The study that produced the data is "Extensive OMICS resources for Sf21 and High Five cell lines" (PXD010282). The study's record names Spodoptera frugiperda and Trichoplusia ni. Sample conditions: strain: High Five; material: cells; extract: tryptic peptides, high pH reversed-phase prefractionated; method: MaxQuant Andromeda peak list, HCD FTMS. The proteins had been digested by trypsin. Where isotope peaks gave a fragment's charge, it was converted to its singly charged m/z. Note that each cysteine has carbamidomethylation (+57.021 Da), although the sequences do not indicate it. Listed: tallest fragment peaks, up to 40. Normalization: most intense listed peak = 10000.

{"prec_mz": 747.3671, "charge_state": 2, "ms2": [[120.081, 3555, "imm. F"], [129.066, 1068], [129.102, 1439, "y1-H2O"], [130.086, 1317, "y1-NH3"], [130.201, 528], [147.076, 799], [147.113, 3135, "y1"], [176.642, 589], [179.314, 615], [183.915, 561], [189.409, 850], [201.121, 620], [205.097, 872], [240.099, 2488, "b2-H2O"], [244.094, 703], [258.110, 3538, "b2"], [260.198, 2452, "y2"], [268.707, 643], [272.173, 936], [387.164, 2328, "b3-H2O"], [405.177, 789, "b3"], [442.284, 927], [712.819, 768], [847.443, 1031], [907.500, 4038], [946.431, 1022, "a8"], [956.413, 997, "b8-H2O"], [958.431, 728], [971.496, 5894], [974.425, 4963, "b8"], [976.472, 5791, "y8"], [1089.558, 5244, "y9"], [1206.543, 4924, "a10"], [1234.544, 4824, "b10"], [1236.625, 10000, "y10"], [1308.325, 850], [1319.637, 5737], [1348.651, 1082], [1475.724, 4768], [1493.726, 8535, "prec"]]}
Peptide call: EQFIEFSAPYLK with a sodium ion in place of a proton (+21.982 Da) (unlocalised), strong
Taxon: Trichoplusia ni | Neutral mass: 1492.720 Da